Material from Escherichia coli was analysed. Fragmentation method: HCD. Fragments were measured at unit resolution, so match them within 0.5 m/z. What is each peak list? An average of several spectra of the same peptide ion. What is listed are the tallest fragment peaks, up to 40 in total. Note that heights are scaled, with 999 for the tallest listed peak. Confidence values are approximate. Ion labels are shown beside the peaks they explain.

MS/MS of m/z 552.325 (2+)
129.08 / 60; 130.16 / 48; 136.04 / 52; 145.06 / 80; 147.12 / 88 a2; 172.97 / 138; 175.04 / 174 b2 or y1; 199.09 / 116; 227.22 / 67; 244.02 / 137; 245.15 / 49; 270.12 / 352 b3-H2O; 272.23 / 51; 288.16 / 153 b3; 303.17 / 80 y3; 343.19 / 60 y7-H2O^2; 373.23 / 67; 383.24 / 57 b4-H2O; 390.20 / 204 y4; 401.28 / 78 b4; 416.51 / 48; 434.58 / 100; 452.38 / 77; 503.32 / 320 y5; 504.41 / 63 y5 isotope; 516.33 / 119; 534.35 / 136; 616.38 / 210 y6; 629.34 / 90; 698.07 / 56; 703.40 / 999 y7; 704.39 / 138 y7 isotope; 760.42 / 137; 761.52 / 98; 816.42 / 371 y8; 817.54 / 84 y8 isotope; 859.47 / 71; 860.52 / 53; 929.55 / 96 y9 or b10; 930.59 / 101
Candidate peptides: {"SSLLSLISGAR": "near certain, 99%"}
PTMs: none
Formula: C47H86N14O16
Explained intensity: 64%
Cleavages seen: 6 of 10
Source protein: Ribosome-associated ATPase (rbbA, P37624)
Taxon: Escherichia coli
Order not fixed by the main ion series: S1-L3, G9-R11